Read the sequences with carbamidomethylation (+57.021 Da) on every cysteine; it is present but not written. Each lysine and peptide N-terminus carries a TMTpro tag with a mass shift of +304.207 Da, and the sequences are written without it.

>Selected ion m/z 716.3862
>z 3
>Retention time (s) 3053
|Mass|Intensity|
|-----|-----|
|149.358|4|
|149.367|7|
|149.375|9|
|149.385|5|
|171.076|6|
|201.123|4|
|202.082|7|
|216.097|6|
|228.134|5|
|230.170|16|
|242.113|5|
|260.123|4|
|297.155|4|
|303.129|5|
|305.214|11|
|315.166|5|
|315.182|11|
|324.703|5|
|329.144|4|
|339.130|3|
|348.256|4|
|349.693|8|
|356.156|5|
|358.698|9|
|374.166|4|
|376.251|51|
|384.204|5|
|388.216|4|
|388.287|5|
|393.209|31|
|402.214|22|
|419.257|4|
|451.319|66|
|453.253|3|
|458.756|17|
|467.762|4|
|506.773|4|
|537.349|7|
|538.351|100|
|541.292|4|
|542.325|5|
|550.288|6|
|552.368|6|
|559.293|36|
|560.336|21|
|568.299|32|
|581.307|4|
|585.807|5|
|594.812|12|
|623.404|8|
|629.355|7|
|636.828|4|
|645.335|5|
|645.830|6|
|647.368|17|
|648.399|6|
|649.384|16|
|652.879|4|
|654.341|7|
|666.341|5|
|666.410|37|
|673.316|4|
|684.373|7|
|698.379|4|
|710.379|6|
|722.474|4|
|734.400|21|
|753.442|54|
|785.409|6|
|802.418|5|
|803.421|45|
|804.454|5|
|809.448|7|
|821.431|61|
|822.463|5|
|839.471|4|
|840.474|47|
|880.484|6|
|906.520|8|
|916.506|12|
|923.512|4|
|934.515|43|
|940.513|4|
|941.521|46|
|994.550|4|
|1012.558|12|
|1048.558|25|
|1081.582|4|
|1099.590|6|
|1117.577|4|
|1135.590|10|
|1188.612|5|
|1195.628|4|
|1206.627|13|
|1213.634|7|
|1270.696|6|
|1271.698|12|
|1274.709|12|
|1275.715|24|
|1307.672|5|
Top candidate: APSSSSLNSATSSQSK
Confidence: firm, 99%
Molecular formula: C76[13C]14H153N21[15N]4O34
Precursor error: +0.2 ppm
Cleavages seen: 14 of 15
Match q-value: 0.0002
Protein match: DnaJ homolog subfamily C member 21 (DNAJC21, Q5F1R6)
Location: 509-524
Observed mass: 2146.137 Da
Residues the ladder does not order: P2-S3
Assignments: y1 = 451.319, y2 = 538.351, y3 = 666.410, y4 = 753.442, y5 = 840.474, y6 = 941.521, y7 = 1012.558, y8 = 1099.590, y9 = 1213.634, b1 = 376.251, b3 = 560.336, b4 = 647.368, b5 = 734.400, b6 = 821.431, b7 = 934.515, b8 = 1048.558, b9 = 1135.590, b10 = 1206.627, b11 = 1307.672, y3-H2O = 648.399, y3-NH3 = 649.384, y3-H2O^2 = 324.703, y5-H2O = 822.463, y6-H2O = 923.512, y7-H2O = 994.550, y8-H2O = 1081.582, y8-H2O^2 = 541.292, y9-H2O = 1195.628, y11-H2O^2 = 698.379, y13-H2O^2 = 785.409, b3-H2O = 542.325, b4-H2O = 629.355, b6-H2O = 803.421, b7-H2O = 916.506, b9-H2O = 1117.577, b10-H2O = 1188.612, a1 = 348.256, a7 = 906.520, p-H2O^3 = 710.379, internal SL = 201.123, internal NS = 202.082, internal SQ = 216.097, internal LN = 228.134, internal SAT-H2O = 242.113, internal SAT = 260.123, internal SLN-H2O = 297.155, internal SSQ = 303.129, internal SLN = 315.166, internal NSAT = 374.166, cleaved tag = 305.214

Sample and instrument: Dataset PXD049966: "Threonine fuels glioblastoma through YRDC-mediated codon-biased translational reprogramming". organism=Homo sapiens. Experimental condition: strain: GSC456; material: glioblastoma stem cells; health: glioblastoma; fraction: 04. Proteins were cut into peptides with trypsin. Mass spectrometer: Orbitrap Fusion Lumos. Fragmentation method: HCD.